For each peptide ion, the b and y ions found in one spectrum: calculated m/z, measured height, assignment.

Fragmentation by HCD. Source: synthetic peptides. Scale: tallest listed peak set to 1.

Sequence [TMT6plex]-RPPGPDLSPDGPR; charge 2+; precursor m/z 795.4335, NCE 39
175.1190  0.120 y1
329.1932  1.000 y3
386.2713  0.290 b1
425.2426  0.040 b6^2+
541.2729  0.030 y5
602.8015  0.080 y12^2+
631.3406  0.090 b10^2+
741.3890  0.220 y7
849.4780  0.180 b6
1204.5957  0.210 y12
1261.6738  0.320 b10
1415.7480  0.040 b12

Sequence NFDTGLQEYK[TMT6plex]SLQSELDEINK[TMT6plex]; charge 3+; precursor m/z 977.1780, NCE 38
262.1186  0.430 b2
376.2757  0.790 y1
377.1456  0.230 b3
478.1932  0.070 b4
490.3187  1.000 y2
535.2147  0.100 b5
603.4027  0.470 y3
648.2988  0.070 b6
732.4453  0.530 y4
813.4222  0.030 b12^2+
847.4723  0.530 y5
931.5354  0.120 y12^2+
960.5563  0.390 y6
1013.0671  0.170 y13^2+
1077.5884  0.120 y14^2+
1089.5989  0.150 y7
1141.6177  0.110 y15^2+
1176.6310  0.270 y8
1226.6704  0.060 y17^2+
1277.1942  0.030 y18^2+
1304.6896  0.110 y9
1417.7736  0.030 y10
1504.8057  0.050 y11

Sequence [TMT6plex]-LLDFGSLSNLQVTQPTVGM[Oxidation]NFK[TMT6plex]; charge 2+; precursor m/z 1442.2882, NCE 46
343.2543  0.480 b1
376.2757  0.150 y1
456.3383  0.220 b2
523.3442  0.130 y2
571.3653  1.000 b3
637.3871  0.120 y3
718.4337  0.160 b4
775.4551  0.250 b5
862.4872  0.320 b6
975.5712  0.110 b7
1062.6033  0.110 b8
1176.6462  0.130 b9
1289.7302  0.060 b10
1417.7888  0.030 b11

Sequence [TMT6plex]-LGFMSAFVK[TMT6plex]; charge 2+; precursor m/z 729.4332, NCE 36
343.2543  0.660 b1
376.2757  1.000 y1
400.2757  0.430 b2
475.3441  0.470 y2
547.3442  0.620 b3
622.4125  0.490 y3
678.3846  0.410 b4
693.4497  0.320 y4
765.4167  0.410 b5
780.4817  0.600 y5
836.4538  0.570 b6
911.5222  0.420 y6
983.5222  0.720 b7
1058.5906  0.190 y7
1082.5906  0.440 b8
1115.6121  0.780 y8

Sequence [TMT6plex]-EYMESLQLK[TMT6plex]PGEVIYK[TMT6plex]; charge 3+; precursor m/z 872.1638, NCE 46
359.2128  1.000 b1
376.2757  0.680 y1
522.2761  0.790 b2
539.3391  0.620 y2
652.4232  0.240 y3
653.3166  0.510 b3
751.4915  0.110 y4
782.3592  0.770 b4
790.9415  0.070 b9^2+
869.3912  0.750 b5
880.5341  0.040 y5
932.4999  0.020 b12^2+
937.5556  0.060 y6
982.4753  0.260 b6
1034.6084  0.280 y7
1110.5339  0.350 b7
1223.6179  0.070 b8

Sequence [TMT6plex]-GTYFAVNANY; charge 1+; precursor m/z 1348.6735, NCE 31
287.1917  0.040 b1
388.2393  0.120 b2
551.3027  0.310 b3
698.3711  0.700 b4
769.4082  1.000 b5
868.4766  0.520 b6
982.5195  0.450 b7
1053.5566  0.220 b8
1167.5996  0.120 b9

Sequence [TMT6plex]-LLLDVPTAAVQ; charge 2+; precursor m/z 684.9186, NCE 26
147.0764  0.387 y1
246.1448  0.253 y2
317.1819  0.040 y3
388.2191  0.013 y4
456.3383  0.013 b2
569.4224  0.027 b3
586.3195  0.093 y6
684.4493  0.480 b4
783.5178  1.000 b5
981.6182  0.107 b7
1052.6553  0.187 b8
1123.6924  0.626 b9
1222.7609  0.373 b10

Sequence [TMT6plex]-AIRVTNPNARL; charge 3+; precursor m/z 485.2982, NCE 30
132.1019  0.111 y1
285.6715  0.278 y5^2+
285.6999  0.306 b3^2+
301.2073  0.083 b1
335.2341  0.028 b4^2+
342.6930  0.028 y6^2+
359.2401  0.056 y3
385.7579  0.056 b5^2+
414.2914  0.111 b2
442.7794  1.000 b6^2+
473.2831  0.083 y4
491.3058  0.028 b7^2+
548.3273  0.417 b8^2+
570.3358  0.722 y5
577.3436  0.056 y10^2+
583.8458  0.361 b9^2+
684.3787  0.139 y6
785.4265  0.083 y7
884.4948  0.083 y8

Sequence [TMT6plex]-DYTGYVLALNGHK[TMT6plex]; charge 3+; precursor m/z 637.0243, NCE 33
257.1710  0.300 y2^2+
285.6817  0.250 y3^2+
342.7032  0.200 y4^2+
345.1971  0.040 b1
376.2757  0.510 y1
399.2452  0.200 y5^2+
434.7637  0.190 y6^2+
491.3058  0.100 y7^2+
508.2605  0.030 b2
513.3347  0.300 y2
570.3561  0.460 y3
666.3297  0.390 b4
684.3990  0.730 y4
797.4831  0.320 y5
829.3929  0.880 b5
868.5202  0.250 y6
928.4614  1.000 b6
981.6043  0.110 y7
1041.5454  0.250 b7
1112.5825  0.330 b8
1225.6666  0.050 b9
1396.7310  0.050 b11

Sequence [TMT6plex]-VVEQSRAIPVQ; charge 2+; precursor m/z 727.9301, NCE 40
147.0764  0.698 y1
246.1448  0.240 y2
329.2386  1.000 b1
343.1976  0.500 y3
428.3070  0.552 b2
456.2816  0.073 y4
464.7743  0.927 b6^2+
500.2929  0.427 b7^2+
556.8349  0.312 b8^2+
557.3496  0.625 b3
605.3613  0.302 b9^2+
654.8955  0.188 b10^2+
683.4199  0.094 y6
685.4082  0.417 b4
770.4519  0.135 y7
772.4402  0.229 b5
898.5105  0.260 y8
928.5413  0.146 b6
999.5784  0.104 b7
1027.5531  0.219 y9
1112.6625  0.094 b8
1126.6215  0.510 y10

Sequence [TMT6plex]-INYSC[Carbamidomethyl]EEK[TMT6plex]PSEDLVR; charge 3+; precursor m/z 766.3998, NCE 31
175.1190  0.380 y1
274.1874  0.020 y2
343.2543  0.180 b1
387.2714  0.560 y3
457.2972  0.100 b2
502.2984  0.110 y4
586.8455  0.250 y8^2+
620.3605  0.070 b3
631.3409  0.010 y5
651.3668  0.170 y9^2+
707.3926  0.070 b4
715.8881  0.030 y10^2+
718.3730  0.020 y6
741.8868  0.600 b8^2+
790.4131  0.010 b9^2+
795.9034  0.040 y11^2+
815.4258  0.340 y7
833.9292  0.030 b10^2+
839.4194  0.120 y12^2+
867.4232  0.030 b5
898.4505  0.130 b11^2+
920.9510  0.090 y13^2+
955.9639  1.000 b12^2+
977.9725  0.390 y14^2+
996.4658  0.110 b6
1012.5060  0.280 b13^2+
1062.0402  0.400 b14^2+
1125.5084  0.150 b7
1172.6836  0.030 y8
1301.7262  0.020 y9
1482.7662  0.010 b8

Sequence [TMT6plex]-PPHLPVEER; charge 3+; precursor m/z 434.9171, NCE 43
175.1190  0.950 y1
281.1710  0.380 b3^2+
304.1616  0.860 y2
315.1663  0.160 y5^2+
327.2230  1.000 b1
337.7130  0.020 b4^2+
424.2757  0.360 b2
433.2041  0.330 y3
532.2725  0.420 y4
561.3347  0.820 b3
629.3253  0.960 y5
674.4187  0.020 b4
742.4094  0.060 y6

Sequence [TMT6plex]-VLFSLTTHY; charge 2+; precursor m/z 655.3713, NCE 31
182.0812  0.010 y1
319.1401  1.000 y2
329.2386  0.200 b1
420.1878  0.240 y3
442.3227  0.220 b2
521.2354  0.100 y4
564.8344  0.270 b8^2+
589.3911  0.280 b3
634.3195  0.030 y5
676.4232  0.570 b4
721.3515  0.030 y6
789.5072  0.510 b5
868.4199  0.040 y7
890.5549  0.680 b6
981.5040  0.060 y8
991.6025  0.700 b7

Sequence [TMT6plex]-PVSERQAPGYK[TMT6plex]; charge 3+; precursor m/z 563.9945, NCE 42
347.2103  0.179 y4^2+
376.2757  0.761 y1
399.7372  0.403 b5^2+
426.2914  0.358 b2
463.7665  0.075 b6^2+
499.2850  0.104 b7^2+
513.3234  0.313 b3
524.8087  0.134 y7^2+
539.3391  0.299 y2
596.3605  0.463 y3
632.8460  0.075 y9^2+
642.3660  0.224 b4
682.3802  0.075 y10^2+
693.4133  1.000 y4
764.4504  0.269 y5
798.4671  0.090 b5
892.5090  0.104 y6